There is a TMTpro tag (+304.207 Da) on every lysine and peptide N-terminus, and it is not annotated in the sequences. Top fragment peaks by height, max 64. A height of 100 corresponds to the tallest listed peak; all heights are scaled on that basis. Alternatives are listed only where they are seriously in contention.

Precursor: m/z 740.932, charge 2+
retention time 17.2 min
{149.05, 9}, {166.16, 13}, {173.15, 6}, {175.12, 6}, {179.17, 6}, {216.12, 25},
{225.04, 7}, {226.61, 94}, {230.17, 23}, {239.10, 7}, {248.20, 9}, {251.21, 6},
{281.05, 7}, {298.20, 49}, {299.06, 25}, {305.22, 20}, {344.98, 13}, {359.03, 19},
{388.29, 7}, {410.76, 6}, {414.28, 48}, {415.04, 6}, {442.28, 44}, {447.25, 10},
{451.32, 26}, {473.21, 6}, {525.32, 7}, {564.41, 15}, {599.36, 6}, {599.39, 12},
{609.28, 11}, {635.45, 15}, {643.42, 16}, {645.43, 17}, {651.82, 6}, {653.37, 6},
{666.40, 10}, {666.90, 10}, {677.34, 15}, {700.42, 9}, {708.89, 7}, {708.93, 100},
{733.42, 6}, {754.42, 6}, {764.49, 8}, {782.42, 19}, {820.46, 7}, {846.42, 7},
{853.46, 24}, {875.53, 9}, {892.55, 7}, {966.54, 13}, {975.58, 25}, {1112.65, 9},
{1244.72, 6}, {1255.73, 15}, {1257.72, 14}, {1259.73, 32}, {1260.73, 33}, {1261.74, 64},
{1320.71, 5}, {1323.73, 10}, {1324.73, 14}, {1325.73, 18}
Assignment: HM(+15.99)QEALK
Chance of being right: 99%
Chemical formula: C52[13C]14H111N13[15N]4O18S
Calculated monoisotopic mass: 1479.8365 Da
Protein: Microtubule-associated protein 1A (Map1a, Q9QYR6)
Residues: 683-689
Species: Mus musculus
Order not fixed by the main ion series: none
Peak assignments:
{149.05, 9} <unassigned>, {166.16, 13} <unassigned>, {173.15, 6} <unassigned>, {175.12, 6} <unassigned>, {179.17, 6} <unassigned>, {216.12, 25} <unassigned>,
{225.04, 7} <unassigned>, {226.61, 94} <unassigned>, {230.17, 23} <unassigned>, {239.10, 7} <unassigned>, {248.20, 9} <unassigned>, {251.21, 6} <unassigned>,
{281.05, 7} <unassigned>, {298.20, 49} <unassigned>, {299.06, 25} <unassigned>, {305.22, 20} <whole tag>, {344.98, 13} <unassigned>, {359.03, 19} <unassigned>,
{388.29, 7} <unassigned>, {410.76, 6} <unassigned>, {414.28, 48} <a1>, {415.04, 6} <unassigned>, {442.28, 44} <b1>, {447.25, 10} <unassigned>,
{451.32, 26} <y1>, {473.21, 6} <unassigned>, {525.32, 7} <b2-CH4SO>, {564.41, 15} <y2>, {599.36, 6} <unassigned>, {599.39, 12} <unassigned>,
{609.28, 11} <unassigned>, {635.45, 15} <y3>, {643.42, 16} <unassigned>, {645.43, 17} <unassigned>, {651.82, 6} <unassigned>, {653.37, 6} <b3-CH4SO>,
{666.40, 10} <unassigned>, {666.90, 10} <unassigned>, {677.34, 15} <unassigned>, {700.42, 9} <unassigned>, {708.89, 7} <unassigned>, {708.93, 100} <p-CH4SO²⁺>,
{733.42, 6} <unassigned>, {754.42, 6} <unassigned>, {764.49, 8} <y4>, {782.42, 19} <b4-CH4SO>, {820.46, 7} <unassigned>, {846.42, 7} <b4>,
{853.46, 24} <b5-CH4SO>, {875.53, 9} <y5-NH3>, {892.55, 7} <y5>, {966.54, 13} <b6-CH4SO>, {975.58, 25} <y6-CH4SO>, {1112.65, 9} <unassigned>,
{1244.72, 6} <unassigned>, {1255.73, 15} <unassigned>, {1257.72, 14} <unassigned>, {1259.73, 32} <unassigned>, {1260.73, 33} <unassigned>, {1261.74, 64} <unassigned>,
{1320.71, 5} <unassigned>, {1323.73, 10} <unassigned>, {1324.73, 14} <unassigned>, {1325.73, 18} <unassigned>

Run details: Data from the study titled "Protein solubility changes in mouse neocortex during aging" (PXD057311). Species: Mus musculus. The study examines how protein solubility changes in mouse neocortex during aging, profiling the insoluble proteome (insolubilome) as a readout of proteostasis. Neocortex tissue fractions from mice of different ages were labelled with 18-plex TMT, pooled and fractionated, so every run contains all conditions. Experimental condition: run type: fraction series; material: neocortex; fraction: basic pH fraction 64. Protease used: trypsin. Data were collected with HCD fragmentation on Orbitrap Exploris 480.